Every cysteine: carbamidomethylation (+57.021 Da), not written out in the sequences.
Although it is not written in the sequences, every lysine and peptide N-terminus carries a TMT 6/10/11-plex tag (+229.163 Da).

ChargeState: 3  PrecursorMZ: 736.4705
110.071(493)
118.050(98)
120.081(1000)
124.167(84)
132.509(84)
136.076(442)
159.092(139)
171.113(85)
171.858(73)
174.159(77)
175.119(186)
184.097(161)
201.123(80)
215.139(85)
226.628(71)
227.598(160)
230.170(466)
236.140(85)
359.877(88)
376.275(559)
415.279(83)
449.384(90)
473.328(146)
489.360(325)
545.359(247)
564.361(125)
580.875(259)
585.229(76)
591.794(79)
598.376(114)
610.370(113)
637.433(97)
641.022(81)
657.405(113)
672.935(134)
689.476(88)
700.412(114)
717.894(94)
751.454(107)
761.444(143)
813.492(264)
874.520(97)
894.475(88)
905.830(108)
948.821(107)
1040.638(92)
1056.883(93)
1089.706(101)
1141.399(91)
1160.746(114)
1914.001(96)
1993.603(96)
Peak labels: {"y1 +K": 376.275, "y2 +L": 489.360, "y4 +SL": 689.476, "b3^2 +LKE": 415.279, "b5 +FL": 1089.706, "b5^2": 545.359, "b6 +A": 1160.746, "b6^2": 580.875, "b8^2 +LA": 672.935, "b10-NH3^2": 751.454, "Imm-F": 120.081, "tag ion": 230.170}
Candidate: LKEFLALASSSLLK, probability 99%
Mods: only the fixed ones | Formula: C95[13C]12H182N19[15N]3O26 | Calculated mass: 2206.3909 Da | Matched intensity: 41% | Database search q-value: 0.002 | Precursor neutral mass: 2206.390 Da

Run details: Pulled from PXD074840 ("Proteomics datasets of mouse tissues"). The sample is from Mus musculus. Recorded for this sample: strain: C57BL/6N; sex: male and female mixed in TMT set. For digestion, trypsin was used. Instrument and fragmentation method: Orbitrap Exploris 240, HCD.